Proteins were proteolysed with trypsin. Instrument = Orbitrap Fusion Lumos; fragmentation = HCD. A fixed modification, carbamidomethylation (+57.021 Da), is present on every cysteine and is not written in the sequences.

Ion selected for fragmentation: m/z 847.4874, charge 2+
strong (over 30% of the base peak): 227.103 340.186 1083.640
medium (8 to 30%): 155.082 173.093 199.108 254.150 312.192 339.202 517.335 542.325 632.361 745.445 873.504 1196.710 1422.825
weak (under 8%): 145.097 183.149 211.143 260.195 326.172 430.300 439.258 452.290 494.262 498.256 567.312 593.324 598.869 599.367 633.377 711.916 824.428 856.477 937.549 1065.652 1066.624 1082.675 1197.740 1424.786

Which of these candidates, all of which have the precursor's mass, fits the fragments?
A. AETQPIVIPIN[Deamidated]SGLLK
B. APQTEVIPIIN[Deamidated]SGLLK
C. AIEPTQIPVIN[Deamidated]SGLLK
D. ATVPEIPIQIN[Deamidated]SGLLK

The peptide is ATVPEIPIQIN[Deamidated]SGLLK (D). Tally of matched b and y ions: 5 for A, 5 for B, 5 for C and 14 for D.

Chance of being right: 99%
Interpreted peaks: 260.195 [y2+], 430.300 [y4+], 517.335 [y5+], 632.361 [y6+], 745.445 [y7+], 873.504 [y8+], 1083.640 [y10+], 542.325 [y10++], 1196.710 [y11+], 598.869 [y11++], 1422.825 [y13+], 711.916 [y13++], 173.093 [b2+], 498.256 [b5+], 856.477 [y8-NH3+], 1066.624 [y10-NH3+], 155.082 [b2-H2O+], 254.150 [b3-H2O+], 593.324 [b6-H2O+], 145.097 [a2+], 183.149 [int IP-CO], 199.108 [int PE-CO], 211.143 [int IP], 227.103 [int PE], 326.172 [int VPE], 339.202 [int PIQ], 340.186 [int PEI], 439.258 [int VPEI], 452.290 [int IPIQ], 567.312 [int PIQIN[Deamidated]], 599.367 [y11++ iso1]